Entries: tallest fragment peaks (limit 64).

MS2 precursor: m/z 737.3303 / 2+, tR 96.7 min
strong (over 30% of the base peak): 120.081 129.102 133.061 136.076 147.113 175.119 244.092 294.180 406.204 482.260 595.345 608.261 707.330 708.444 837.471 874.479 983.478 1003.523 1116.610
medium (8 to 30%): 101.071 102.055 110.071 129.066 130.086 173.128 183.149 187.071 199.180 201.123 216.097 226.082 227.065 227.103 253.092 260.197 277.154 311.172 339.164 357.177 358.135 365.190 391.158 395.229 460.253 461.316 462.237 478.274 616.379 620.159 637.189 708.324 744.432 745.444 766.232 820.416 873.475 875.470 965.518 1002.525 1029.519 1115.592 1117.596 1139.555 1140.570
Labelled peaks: 147.113 y1 +K, 294.180 y2 +F, 395.229 y3 +T, 482.260 y4 +S, 595.345 y5 +L, 837.471 y7 +EI, 244.092 b2 +DQ, 358.135 b3 +N, 637.189 b5 +C(triox)Q, 766.232 b6 +E, 129.102 y1-18, 130.086 y1-17, 277.154 y2-17, 226.082 b2-18, 227.065 b2-17, 620.159 b5-17, 216.097 a2, 101.071 immonium Q, 102.055 immonium E, 120.081 immonium F
Match: DQNC(triox)QEILSTFK
P(correct): 90%
Elemental formula: C60H96N16O25S; Calculated mass: 1472.6453 Da; Mass error: +0.5 ppm; Intensity explained: 44%; Cleavages seen: 9 of 11; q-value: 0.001; Protein match: ADP-ribosyl cyclase/cyclic ADP-ribose hydrolase 1 (Cd38, P56528); Location: 83-94

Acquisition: Species: Mus musculus. Proteolytic enzyme: trypsin.